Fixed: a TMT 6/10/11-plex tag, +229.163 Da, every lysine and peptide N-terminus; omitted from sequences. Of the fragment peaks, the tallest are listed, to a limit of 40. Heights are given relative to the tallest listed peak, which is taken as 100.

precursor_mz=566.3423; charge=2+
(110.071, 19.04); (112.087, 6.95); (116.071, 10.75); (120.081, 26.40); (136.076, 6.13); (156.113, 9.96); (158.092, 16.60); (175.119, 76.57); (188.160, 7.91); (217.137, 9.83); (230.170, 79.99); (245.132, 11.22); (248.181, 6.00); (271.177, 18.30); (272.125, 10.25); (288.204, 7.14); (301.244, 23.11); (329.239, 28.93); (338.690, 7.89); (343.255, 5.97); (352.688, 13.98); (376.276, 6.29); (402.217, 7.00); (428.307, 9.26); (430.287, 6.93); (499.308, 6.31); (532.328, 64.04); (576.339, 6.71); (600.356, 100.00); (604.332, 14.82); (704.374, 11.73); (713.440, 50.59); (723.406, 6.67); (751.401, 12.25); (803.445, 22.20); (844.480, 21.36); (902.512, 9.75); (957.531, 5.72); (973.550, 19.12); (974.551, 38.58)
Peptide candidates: {"VVGDLMLR": "99%"}
PTMs: only the fixed ones | Monoisotopic mass: 1130.6685 Da | Explained intensity: 72% | Protein match: FHF complex subunit HOOK interacting protein 2A (FHIP2A, Q5W0V3) | Position in protein: 697-704 | Observed mass: 1130.670 Da
Fragment ions: 175.119 (y1), 288.204 (y2), 532.328 (y4), 704.374 (y6), 352.688 (y6(2+)), 803.445 (y7), 329.239 (b1), 428.307 (b2), 600.356 (b4), 713.440 (b5), 844.480 (b6), 158.092 (y1-NH3), 271.177 (y2-NH3), 402.217 (y3-NH3), 301.244 (a1), 217.137 (internal LM-CO), 245.132 (internal LM), 272.125 (internal VGD), 112.087 (Imm-R-NH3), 230.170 (cleaved tag)

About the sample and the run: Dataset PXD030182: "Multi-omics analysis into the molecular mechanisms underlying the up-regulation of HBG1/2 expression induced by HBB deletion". The sample was taken from Homo sapiens. Recorded for this sample: strain: HUDEP2; material: cells; mixed conditions: wild type and HBB knockout. Enzymatic digestion was performed using trypsin. Spectra were acquired by HCD fragmentation; the instrument was LTQ Orbitrap.